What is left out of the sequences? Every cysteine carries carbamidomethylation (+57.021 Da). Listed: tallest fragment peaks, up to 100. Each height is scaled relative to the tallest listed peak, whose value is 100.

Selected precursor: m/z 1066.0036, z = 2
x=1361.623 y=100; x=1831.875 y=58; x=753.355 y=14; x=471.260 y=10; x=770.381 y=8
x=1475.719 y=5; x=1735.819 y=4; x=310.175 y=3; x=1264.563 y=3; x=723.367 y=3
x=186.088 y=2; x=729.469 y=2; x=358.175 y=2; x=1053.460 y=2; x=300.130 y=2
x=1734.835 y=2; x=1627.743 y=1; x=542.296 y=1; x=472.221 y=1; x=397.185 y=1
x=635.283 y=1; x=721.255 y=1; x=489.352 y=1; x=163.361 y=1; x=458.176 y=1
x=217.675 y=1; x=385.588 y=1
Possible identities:
1) ANNPPYLPPEAEDGNIEYK	90%
Modifications: none; Theoretical neutral mass: 2129.9906 Da; Order not fixed by the main ion series: A1-N2, P5-L7, P9-D13, G14-E17, Y18-K19
Fragment annotation: 310.175 y2, 723.367 y6, 1264.563 y11, 1361.623 y12, 1734.835 y15, 1831.875 y16, 186.088 b2, 300.130 b3, 397.185 b4, 770.381 b7, 753.355 b7-NH3, 358.175 int. PPY, 471.260 int. PPYL, 472.221 int. NPPY

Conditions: Species of origin: Mus musculus. Conditions of this sample: material: RNA pull-down eluate from differentiated neuronal cell lysate; extract: desthiobiotinylated RNA affinity purification. For digestion, trypsin was used. MS used: Q Exactive HF. Fragments with a clear isotope pattern were recalculated as singly charged ions.